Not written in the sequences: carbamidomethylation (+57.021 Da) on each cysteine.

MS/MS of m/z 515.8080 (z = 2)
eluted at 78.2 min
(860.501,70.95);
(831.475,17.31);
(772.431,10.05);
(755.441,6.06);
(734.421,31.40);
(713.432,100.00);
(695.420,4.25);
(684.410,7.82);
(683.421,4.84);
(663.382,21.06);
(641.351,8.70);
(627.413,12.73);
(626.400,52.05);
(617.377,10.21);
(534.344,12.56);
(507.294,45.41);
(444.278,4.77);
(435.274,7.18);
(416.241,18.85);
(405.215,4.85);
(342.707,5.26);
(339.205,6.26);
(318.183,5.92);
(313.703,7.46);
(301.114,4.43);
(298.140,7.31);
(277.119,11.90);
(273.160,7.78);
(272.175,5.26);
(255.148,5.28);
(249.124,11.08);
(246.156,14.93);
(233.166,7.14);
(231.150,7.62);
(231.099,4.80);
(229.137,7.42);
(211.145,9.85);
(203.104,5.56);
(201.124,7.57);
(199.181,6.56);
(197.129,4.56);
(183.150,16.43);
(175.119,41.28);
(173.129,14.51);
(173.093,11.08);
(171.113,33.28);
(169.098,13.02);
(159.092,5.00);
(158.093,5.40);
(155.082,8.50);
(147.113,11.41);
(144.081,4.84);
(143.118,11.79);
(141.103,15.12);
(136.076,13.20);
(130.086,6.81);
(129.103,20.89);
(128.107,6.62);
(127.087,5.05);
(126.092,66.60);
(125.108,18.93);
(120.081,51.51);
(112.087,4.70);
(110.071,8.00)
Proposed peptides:
1. (ac)-KFSPIQLR (prob. 85%)
Monoisotopic mass: 1029.5971 Da
Precursor error: +4.2 ppm
Cleavages seen: 4 of 7
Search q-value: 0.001
Neutral mass: 1029.601 Da
Peak assignments:
m/z 112.087: immonium R-NH3
m/z 120.081: immonium F
m/z 143.118: a1
m/z 158.093: y1-NH3
m/z 171.113: b1
m/z 175.119: y1
m/z 183.150: internal PI-CO
m/z 211.145: internal PI
m/z 313.703: y5(2+)
m/z 318.183: b2
m/z 339.205: internal PIQ
m/z 405.215: b3
m/z 507.294: precursor-NH3(2+)
m/z 626.400: y5
m/z 695.420: y6-H2O
m/z 713.432: y6
m/z 860.501: y7

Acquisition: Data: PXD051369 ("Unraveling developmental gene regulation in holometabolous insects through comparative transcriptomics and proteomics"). organism=Bombyx mori. Sample conditions: material: whole animal; time: pupa, day 3 post-pupation; stage: pupa. The digest was prepared with trypsin. Instrument and fragmentation method: Orbitrap Exploris 480, HCD.